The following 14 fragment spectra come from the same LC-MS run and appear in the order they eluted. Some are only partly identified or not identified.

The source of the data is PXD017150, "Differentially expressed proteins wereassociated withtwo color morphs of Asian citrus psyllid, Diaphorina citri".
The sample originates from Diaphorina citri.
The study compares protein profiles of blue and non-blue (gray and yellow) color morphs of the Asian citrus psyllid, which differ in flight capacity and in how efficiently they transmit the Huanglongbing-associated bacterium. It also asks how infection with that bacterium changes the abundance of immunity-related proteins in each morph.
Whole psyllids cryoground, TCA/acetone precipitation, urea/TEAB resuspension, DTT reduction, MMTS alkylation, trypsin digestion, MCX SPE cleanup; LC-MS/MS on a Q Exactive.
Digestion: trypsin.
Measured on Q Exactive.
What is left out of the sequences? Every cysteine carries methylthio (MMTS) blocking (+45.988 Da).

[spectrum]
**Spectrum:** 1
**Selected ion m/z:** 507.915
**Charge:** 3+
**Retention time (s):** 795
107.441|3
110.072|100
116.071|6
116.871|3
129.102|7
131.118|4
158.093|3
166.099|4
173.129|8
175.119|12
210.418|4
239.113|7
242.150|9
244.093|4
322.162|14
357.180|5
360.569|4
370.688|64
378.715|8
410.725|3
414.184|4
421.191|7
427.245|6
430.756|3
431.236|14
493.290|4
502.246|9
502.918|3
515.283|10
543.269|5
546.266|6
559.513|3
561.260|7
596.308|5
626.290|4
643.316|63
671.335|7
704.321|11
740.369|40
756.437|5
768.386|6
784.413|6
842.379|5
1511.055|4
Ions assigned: no assignments
Sequence: no peptide assigned

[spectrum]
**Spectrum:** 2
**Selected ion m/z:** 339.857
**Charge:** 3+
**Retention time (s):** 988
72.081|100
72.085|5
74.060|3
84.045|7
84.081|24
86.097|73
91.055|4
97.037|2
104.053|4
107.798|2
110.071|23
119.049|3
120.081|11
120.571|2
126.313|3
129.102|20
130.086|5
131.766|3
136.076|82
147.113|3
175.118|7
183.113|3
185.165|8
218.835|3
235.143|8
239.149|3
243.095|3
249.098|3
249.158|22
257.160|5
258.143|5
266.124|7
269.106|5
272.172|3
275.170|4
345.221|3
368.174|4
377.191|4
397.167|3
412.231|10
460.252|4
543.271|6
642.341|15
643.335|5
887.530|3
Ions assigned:
  147.113 y1 +K
  74.060 y1(2+)
  275.170 y2 +Q
  412.231 y3 +H
  543.271 y4 +M
  642.341 y5 +V
  129.102 y1-H2O
  130.086 y1-NH3
  257.160 y2-H2O
  258.143 y2-NH3
  235.143 a2
  266.124 int HQ
  269.106 int MH
  368.174 int VMH
  397.167 int MHQ
  72.081 imm(V)
  84.045 imm(Q-NH3)
  84.081 imm(K-NH3)
  86.097 imm(L/I)
  104.053 imm(M)
  110.071 imm(H)
  136.076 imm(Y)
Sequence: VYIVMHQK
Certainty: probable, 90%
Competing matches: none

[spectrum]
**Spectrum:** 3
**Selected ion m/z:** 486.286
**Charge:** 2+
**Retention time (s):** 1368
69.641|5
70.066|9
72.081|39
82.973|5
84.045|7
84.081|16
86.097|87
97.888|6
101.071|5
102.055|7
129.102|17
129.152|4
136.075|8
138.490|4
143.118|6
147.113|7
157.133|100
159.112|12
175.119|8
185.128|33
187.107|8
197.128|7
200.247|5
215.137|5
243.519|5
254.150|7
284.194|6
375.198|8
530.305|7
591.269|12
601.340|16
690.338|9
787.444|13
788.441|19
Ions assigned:
  175.119 y1 +R
  530.305 y4 +NQI
  601.340 y5 +A
  787.444 y7 +SV
  185.128 b2 +AI
  254.150 b3-H2O
  157.133 a2
  159.112 int SV-CO
  187.107 int SV
  72.081 imm(V)
  84.045 imm(Q-NH3)
  86.097 imm(L/I)
  101.071 imm(Q)
Sequence: AISVANQIR
Certainty: likely, 75%
Competing matches: other, unlikely, 25%

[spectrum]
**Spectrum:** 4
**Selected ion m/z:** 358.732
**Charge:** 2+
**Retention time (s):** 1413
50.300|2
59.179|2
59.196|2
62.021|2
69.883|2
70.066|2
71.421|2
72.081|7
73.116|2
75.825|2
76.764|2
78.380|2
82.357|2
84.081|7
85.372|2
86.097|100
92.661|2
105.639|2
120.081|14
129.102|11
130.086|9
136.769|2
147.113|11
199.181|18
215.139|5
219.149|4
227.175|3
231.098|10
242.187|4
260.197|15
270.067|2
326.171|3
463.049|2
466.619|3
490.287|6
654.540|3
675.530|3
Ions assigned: no assignments
Sequence: unknown

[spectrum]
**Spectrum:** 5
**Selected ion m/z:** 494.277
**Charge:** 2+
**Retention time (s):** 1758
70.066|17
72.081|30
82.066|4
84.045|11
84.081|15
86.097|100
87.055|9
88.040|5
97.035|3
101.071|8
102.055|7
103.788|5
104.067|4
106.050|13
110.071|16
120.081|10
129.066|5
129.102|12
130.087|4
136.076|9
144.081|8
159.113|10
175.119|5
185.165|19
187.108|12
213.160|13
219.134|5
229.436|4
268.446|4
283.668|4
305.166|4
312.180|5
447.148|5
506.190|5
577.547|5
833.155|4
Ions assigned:
  106.050 y1 +S
  219.134 y2 +L
  213.160 b2 +IV
  88.040 y1-H2O
  185.165 a2
  72.081 imm(V)
  84.045 imm(Q-NH3)
  86.097 imm(L/I)
  87.055 imm(N)
  101.071 imm(Q)
Sequence: IVVANSGQLS
Certainty: possible, 45%
Competing matches: other, possible, 55%

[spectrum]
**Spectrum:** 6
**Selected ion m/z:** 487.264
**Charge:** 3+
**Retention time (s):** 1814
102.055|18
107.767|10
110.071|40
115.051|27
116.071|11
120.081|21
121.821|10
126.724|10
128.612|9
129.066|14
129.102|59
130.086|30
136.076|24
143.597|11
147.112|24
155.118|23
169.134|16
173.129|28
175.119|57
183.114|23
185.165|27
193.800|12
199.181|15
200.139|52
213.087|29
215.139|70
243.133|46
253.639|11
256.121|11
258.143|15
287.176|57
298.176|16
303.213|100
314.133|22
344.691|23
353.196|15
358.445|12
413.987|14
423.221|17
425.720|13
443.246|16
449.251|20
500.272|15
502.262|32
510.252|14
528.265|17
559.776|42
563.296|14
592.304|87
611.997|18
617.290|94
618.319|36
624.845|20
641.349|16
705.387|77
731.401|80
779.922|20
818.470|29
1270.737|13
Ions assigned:
  175.119 y1 +R
  303.213 y2 +K
  592.304 y5 +SSD
  705.387 y6 +L
  353.196 y6(2+)
  818.470 y7 +L
  624.845 y11(2+)
  449.251 y12(3+) +P
  115.051 b2 +GG
  143.597 y2-NH3(2+)
  314.133 int PDT
  528.265 int PDTTL
  641.349 int PDTTLL
Sequence: GGPDTTLLLSSDKR
Certainty: probable, 95%
Competing matches: none

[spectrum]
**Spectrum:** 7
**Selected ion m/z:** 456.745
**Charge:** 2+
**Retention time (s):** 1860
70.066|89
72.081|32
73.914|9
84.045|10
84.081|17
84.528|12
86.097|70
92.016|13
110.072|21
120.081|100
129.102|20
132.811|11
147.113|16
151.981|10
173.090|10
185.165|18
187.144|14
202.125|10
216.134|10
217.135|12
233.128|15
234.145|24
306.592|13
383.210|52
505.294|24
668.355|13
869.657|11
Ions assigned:
  147.113 y1 +K
  234.145 y2 +S
  505.294 y5 +TGL
  668.355 y6 +Y
  383.210 y7(2+) +P
  129.102 y1-H2O
  216.134 y2-H2O
  217.135 a2
  70.066 imm(P)
  84.081 imm(K-NH3)
  86.097 imm(L/I)
  120.081 imm(F)
Sequence: FPYTGLSK
Certainty: probable, 90%
Competing matches: none

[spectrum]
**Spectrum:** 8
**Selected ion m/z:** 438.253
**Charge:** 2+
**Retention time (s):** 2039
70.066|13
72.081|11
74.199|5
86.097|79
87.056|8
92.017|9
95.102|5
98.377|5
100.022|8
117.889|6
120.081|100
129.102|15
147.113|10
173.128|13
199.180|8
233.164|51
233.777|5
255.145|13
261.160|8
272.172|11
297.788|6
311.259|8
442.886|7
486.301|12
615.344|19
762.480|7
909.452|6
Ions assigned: no assignments
Sequence: not identified

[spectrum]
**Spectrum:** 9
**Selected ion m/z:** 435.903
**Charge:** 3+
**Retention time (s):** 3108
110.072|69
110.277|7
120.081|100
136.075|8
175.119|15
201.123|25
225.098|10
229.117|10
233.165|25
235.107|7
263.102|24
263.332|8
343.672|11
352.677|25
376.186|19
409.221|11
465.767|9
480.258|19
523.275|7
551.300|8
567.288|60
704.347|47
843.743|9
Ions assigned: no assignments
Sequence: none found

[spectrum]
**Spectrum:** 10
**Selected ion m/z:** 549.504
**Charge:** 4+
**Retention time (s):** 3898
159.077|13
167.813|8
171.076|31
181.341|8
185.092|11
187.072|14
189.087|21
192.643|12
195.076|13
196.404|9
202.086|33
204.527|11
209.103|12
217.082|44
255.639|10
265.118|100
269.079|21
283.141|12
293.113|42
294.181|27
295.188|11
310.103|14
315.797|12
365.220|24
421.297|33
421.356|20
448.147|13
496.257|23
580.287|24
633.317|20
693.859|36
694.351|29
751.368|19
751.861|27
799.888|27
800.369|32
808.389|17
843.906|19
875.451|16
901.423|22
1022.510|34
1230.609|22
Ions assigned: no assignments
Sequence: unassigned

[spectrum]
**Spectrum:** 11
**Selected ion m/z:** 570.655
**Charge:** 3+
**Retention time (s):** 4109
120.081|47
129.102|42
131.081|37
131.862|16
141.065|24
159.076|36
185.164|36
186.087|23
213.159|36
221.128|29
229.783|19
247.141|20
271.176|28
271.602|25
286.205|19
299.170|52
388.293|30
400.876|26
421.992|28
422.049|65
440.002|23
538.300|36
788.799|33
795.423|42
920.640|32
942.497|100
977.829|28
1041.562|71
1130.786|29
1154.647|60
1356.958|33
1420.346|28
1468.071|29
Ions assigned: no assignments
Sequence: no confident match

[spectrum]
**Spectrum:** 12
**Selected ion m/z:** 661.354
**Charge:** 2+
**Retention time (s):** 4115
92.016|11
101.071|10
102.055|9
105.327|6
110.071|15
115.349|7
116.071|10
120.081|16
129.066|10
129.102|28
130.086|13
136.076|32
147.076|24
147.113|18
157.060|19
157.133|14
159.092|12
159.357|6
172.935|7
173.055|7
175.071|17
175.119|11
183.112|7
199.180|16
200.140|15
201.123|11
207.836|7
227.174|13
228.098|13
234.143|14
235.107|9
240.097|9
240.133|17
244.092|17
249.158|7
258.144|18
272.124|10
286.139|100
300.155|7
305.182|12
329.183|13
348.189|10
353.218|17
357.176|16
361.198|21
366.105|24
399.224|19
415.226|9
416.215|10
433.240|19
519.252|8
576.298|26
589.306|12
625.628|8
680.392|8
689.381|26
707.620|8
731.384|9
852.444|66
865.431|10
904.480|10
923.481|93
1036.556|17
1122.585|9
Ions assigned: no assignments
Sequence: no reliable match

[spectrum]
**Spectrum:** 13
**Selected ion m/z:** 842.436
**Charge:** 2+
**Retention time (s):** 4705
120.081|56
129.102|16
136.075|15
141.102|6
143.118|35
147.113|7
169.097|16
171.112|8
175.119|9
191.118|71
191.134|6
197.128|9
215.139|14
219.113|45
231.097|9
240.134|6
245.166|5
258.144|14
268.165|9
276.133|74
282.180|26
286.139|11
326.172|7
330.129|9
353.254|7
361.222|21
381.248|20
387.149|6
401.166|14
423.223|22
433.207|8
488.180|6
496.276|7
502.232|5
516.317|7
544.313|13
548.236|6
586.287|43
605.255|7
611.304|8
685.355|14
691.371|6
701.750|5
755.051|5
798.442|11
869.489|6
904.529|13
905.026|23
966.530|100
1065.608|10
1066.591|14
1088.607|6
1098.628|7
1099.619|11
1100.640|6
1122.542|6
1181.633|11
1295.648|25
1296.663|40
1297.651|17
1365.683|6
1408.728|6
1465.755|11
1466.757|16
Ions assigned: no assignments
Sequence: unassigned

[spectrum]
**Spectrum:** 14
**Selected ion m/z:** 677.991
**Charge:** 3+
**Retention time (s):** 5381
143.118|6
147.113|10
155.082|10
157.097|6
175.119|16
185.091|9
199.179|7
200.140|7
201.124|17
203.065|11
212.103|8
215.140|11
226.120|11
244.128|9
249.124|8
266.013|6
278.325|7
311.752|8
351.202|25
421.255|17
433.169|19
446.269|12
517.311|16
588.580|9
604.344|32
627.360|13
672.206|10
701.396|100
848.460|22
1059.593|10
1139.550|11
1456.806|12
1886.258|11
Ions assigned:
  175.119 y1 +R
  446.269 y4 +ALS
  517.311 y5 +A
  604.344 y6 +S
  701.396 y7 +P
  351.202 y7(2+)
  848.460 y8 +F
  203.065 b2 +SD
  433.169 b4-H2O
  157.097 int PS-CO
  185.091 int PS
  201.124 int LS
  215.140 int TI
  249.124 int TF
Sequence: SDTFVETICAAFPSAALSR
Certainty: probable, 90%
Competing matches: none